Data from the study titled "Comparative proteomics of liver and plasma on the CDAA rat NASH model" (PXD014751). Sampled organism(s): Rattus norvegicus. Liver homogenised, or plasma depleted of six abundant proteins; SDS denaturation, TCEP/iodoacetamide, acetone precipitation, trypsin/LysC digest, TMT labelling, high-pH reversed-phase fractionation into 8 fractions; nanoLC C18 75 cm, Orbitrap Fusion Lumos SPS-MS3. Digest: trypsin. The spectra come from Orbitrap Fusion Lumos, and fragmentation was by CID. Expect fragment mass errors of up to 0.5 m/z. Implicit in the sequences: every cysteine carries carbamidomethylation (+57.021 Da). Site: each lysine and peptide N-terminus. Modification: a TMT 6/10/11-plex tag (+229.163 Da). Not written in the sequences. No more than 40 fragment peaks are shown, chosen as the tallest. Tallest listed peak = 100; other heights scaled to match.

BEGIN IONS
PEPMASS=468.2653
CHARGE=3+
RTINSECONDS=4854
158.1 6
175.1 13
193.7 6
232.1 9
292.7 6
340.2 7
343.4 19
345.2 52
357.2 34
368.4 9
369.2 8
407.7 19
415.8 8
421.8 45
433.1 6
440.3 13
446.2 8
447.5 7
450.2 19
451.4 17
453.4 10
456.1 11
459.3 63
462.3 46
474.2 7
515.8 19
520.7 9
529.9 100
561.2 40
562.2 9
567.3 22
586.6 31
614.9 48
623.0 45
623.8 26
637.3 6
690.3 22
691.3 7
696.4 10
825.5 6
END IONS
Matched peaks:
y1	175.1
y2	232.1
y3	345.2
y4	474.2
y5	561.2
y6	690.3
b1++	193.7
b3++	292.7
b4++	357.2
b5++	421.8
b7++	529.9
b8++	586.6
b9++	614.9
y1-NH3	158.1
b3-NH3	567.3
b4-NH3	696.4
b5-NH3	825.5
b7-H2O++	520.7
precursor-H2O+++	462.3
y5 13C	562.2
y6 13C	691.3
Best hit: RVVEESELGR [firm, 99%]
Mods: only the fixed ones; Chemical formula: C56[13C]4H104N17[15N]O20; Mass error: -2.7 ppm; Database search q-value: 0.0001; Peptide ends: one end was not made by the enzyme; Order not fixed by the main ion series: none